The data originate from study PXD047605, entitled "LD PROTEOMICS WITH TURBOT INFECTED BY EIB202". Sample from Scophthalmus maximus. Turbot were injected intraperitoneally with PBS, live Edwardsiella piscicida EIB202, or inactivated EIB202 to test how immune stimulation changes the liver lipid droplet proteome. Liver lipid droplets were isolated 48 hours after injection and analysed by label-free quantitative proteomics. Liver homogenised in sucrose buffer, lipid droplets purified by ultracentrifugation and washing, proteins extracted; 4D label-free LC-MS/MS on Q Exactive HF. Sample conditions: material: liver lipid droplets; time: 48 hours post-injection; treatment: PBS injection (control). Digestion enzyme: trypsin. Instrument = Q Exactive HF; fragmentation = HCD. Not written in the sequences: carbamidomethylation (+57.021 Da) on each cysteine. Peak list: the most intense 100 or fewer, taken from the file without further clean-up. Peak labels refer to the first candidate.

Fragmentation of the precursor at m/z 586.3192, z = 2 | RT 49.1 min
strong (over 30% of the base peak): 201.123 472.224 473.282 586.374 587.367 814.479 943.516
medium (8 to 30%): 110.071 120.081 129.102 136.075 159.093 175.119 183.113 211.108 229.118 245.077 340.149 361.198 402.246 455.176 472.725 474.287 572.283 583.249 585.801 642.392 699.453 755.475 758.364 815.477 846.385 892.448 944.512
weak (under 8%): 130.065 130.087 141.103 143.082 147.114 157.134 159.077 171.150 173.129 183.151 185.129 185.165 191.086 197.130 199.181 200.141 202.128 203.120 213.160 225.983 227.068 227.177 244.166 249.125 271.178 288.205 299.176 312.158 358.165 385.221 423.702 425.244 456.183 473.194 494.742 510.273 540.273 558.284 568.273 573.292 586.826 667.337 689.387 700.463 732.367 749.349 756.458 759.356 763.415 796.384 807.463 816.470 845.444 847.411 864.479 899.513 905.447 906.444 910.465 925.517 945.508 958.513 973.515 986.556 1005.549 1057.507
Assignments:
y_1: 175.119
y_2: 288.205
y_3: 402.246
y_4: 473.282
y_6: 699.453
y_7: 814.479
y_8: 943.516
b_2: 229.118
b_3: 358.165
b_4: 473.194
y_2-NH3: 271.178
y_3-NH3: 385.221
y_8-H2O: 925.517
b_2-H2O: 211.108
b_3-H2O: 340.149
b_4-H2O: 455.176
a_2: 201.123
internal IA-CO: 157.134
internal IA: 185.129
internal LI-CO: 199.181
internal ED-H2O: 227.068
internal LI: 227.177
internal ED: 245.077
a_2 M+1: 202.128
b_4-H2O M+1: 456.183
y_4 M+1: 474.287
y_7 M+1: 815.477
y_8 M+1: 944.512
y_8 M+2: 945.508
First choice: EVEDLIANLR
Certainty: confident
Formula: C50H86N14O18
Precursor mass error: -0.5 ppm
Share of listed intensity explained: 44%
Neutral mass: 1170.624 Da
Order not fixed by the main ion series: E1-V2